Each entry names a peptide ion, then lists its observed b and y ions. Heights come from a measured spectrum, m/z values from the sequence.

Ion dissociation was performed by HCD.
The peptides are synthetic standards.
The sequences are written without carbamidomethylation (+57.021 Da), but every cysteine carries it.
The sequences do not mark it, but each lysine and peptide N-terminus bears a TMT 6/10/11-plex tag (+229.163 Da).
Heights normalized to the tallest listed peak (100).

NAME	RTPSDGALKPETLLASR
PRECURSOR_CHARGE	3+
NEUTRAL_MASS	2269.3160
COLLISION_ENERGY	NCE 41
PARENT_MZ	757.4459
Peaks
[175.119, 100] [y_1];
[244.163, 4] [b_2²⁺];
[262.151, 13] [y_2];
[333.188, 11] [y_3];
[386.271, 44] [b_1];
[393.719, 33] [b_5²⁺];
[395.227, 6] [y_7²⁺];
[422.230, 5] [b_6²⁺];
[443.753, 7] [y_8²⁺];
[446.272, 10] [y_4];
[457.748, 4] [b_7²⁺];
[487.319, 14] [b_2];
[514.290, 5] [b_8²⁺];
[559.356, 10] [y_5];
[622.382, 10] [y_9²⁺];
[660.404, 35] [y_6];
[671.404, 19] [b_4];
[678.924, 17] [y_10²⁺];
[692.919, 24] [b_9²⁺];
[714.443, 18] [y_11²⁺];
[742.954, 32] [y_12²⁺];
[786.431, 98] [b_5];
[789.446, 8] [y_7];
[805.967, 13] [b_11²⁺];
[843.452, 6] [b_6];
[856.491, 17] [b_12²⁺];
[886.499, 94] [y_8];
[892.509, 13] [y_15²⁺];
[913.033, 10] [b_13²⁺];
[914.489, 11] [b_7];
[969.575, 9] [b_14²⁺];
[1027.573, 24] [b_8];
[1484.900, 6] [y_12]

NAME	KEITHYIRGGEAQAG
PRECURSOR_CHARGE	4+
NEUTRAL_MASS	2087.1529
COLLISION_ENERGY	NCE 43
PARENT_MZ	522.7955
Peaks
[147.076, 31] [y_2];
[294.218, 9] [b_1²⁺];
[356.559, 8] [b_5³⁺];
[358.739, 58] [b_2²⁺];
[410.913, 5] [b_6³⁺];
[415.281, 27] [b_3²⁺];
[465.805, 34] [b_4²⁺];
[500.641, 6] [b_8³⁺];
[519.649, 3] [b_9³⁺];
[534.334, 46] [b_5²⁺];
[538.656, 12] [b_10³⁺];
[581.670, 100] [b_11³⁺];
[587.428, 5] [b_1];
[605.349, 14] [b_12³⁺];
[615.866, 16] [b_6²⁺];
[648.035, 6] [b_13³⁺];
[672.408, 8] [b_7²⁺];
[716.471, 6] [b_2];
[807.480, 3] [b_10²⁺];
[872.001, 12] [b_11²⁺];
[907.520, 2] [b_12²⁺];
[930.602, 4] [b_4]

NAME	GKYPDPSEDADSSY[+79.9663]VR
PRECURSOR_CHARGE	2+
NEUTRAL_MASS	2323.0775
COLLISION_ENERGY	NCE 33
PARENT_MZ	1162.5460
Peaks
[175.119, 13] [y_1];
[517.217, 2] [y_3];
[644.450, 13] [b_2];
[691.281, 32] [y_5];
[807.513, 19] [b_3];
[817.409, 2] [b_11²⁺];
[877.345, 17] [y_7];
[992.372, 5] [y_8];
[1019.593, 100] [b_5];
[1305.500, 51] [y_11];
[1447.747, 9] [b_9];
[1517.579, 4] [y_13];
[1633.811, 6] [b_11];
[1680.642, 2] [y_14]